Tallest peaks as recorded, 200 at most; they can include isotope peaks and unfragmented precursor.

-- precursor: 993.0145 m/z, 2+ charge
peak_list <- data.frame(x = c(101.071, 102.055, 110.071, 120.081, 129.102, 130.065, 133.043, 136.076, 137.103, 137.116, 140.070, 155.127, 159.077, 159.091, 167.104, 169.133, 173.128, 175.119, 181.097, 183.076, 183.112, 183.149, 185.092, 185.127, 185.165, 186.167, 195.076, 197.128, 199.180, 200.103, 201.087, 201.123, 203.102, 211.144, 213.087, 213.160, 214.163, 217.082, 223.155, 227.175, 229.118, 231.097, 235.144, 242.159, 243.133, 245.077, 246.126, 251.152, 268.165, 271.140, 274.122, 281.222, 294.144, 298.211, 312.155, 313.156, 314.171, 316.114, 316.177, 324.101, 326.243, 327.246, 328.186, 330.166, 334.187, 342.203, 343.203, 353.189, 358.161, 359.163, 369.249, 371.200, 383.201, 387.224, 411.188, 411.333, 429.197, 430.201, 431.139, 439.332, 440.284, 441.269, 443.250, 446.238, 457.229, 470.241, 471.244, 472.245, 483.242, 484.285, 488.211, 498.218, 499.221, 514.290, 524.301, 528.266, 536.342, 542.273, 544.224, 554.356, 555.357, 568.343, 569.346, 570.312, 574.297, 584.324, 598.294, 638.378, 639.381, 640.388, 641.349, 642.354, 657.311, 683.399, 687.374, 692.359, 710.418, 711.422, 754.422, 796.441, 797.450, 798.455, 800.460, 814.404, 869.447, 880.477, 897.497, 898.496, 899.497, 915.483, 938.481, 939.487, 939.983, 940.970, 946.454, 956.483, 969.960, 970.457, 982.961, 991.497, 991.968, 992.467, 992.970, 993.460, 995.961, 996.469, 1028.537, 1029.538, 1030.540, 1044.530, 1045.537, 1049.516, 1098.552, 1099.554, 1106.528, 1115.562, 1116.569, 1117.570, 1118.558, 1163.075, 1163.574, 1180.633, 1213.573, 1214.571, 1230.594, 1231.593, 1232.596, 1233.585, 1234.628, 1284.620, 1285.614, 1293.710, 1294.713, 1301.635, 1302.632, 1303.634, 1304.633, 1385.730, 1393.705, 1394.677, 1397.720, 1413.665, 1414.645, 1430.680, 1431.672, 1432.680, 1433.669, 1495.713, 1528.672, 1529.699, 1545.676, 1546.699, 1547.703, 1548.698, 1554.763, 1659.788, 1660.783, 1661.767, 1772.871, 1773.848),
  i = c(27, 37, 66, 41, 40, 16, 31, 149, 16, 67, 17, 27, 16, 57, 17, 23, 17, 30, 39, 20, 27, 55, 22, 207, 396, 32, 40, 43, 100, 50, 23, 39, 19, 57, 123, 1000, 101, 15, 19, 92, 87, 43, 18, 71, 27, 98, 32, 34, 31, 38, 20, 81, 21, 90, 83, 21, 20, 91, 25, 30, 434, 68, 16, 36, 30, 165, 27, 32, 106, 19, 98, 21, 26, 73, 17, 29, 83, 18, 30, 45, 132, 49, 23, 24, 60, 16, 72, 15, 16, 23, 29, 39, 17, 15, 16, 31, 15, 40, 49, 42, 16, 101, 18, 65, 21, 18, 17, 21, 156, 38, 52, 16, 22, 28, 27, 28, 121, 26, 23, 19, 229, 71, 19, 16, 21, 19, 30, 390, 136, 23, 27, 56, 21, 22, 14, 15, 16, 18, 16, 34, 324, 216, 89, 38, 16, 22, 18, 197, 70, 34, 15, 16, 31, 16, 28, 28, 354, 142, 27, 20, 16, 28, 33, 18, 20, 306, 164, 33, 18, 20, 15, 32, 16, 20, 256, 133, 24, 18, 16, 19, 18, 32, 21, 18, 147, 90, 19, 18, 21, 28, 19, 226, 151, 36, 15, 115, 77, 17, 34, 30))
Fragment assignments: 185.127 [y1], 298.211 [y2], 369.249 [y3], 440.284 [y4], 568.343 [y5], 639.381 [y6], 710.418 [y7], 797.450 [y8], 898.496 [y9], 1029.538 [y10], 1116.569 [y11], 1231.593 [y12], 1302.632 [y13], 1431.672 [y14], 1546.699 [y15], 1659.788 [y16], 1772.871 [y17], 213.160 [b2], 326.243 [b3], 439.332 [b4], 554.356 [b5], 683.399 [b6], 956.483 [b9], 1098.552 [y11-18], 1284.620 [y13-18], 1413.665 [y14-18], 1414.645 [y14-17], 536.342 [b5-18], 938.481 [b9-18], 185.165 [a2], 411.333 [a4], 159.077 [internal SA], 183.076 [internal EA-18], 199.180 [internal IL-28], 200.103 [internal AQ], 201.087 [internal EA], 201.123 [internal LD-28], 217.082 [internal DE-28], 227.175 [internal IL], 229.118 [internal LD], 245.077 [internal DE], 271.140 [internal AAQ], 316.114 [internal DEA], 342.203 [internal ILD], 358.161 [internal LDE], 429.197 [internal LDEA], 431.139 [internal DEAD], 441.269 [internal VILD], 471.244 [internal ILDE], 101.071 [imm(Q)], 102.055 [imm(E)], 186.167 [a2 13C], 214.163 [b2 13C], 327.246 [b3 13C], 343.203 [internal ILD 13C], 359.163 [internal LDE 13C], 430.201 [internal LDEA 13C], 472.245 [internal ILDE 13C], 555.357 [b5 13C], 569.346 [y5 13C], 640.388 [y6 13C], 711.422 [y7 13C], 798.455 [y8 13C], 899.497 [y9 13C], 1030.540 [y10 13C], 1099.554 [y11-18 13C], 1117.570 [y11 13C], 1232.596 [y12 13C], 1285.614 [y13-18 13C], 1303.634 [y13 13C], 1304.633 [y13 13C2], 1432.680 [y14 13C], 1547.703 [y15 13C], 1548.698 [y15 13C2], 1660.783 [y16 13C]
Call: IVILDEADSMTSAAQAALR[+10.0083] (confidence 99%)
Mods: a heavy SILAC label on R19; Elemental formula: C77[13C]6H143N19[15N]4O30S; Monoisotopic mass: 1984.0175 Da; Precursor mass error: -1.5 ppm; Share of listed intensity explained: 65%; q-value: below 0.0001; Taxon: Homo sapiens; Residues the ladder does not order: I1-V2

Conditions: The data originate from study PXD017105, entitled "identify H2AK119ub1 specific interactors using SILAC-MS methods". Sample species: Homo sapiens. Conditions of this sample: strain: HEK293T; material: nuclear extract pull-down; extract: mononucleosome pull-down, in-gel digest; bait: H2AK119ub1 mononucleosome and unmodified H2A mononucleosome mixed. Cleavage enzyme: trypsin. Acquisition: HCD on Q Exactive.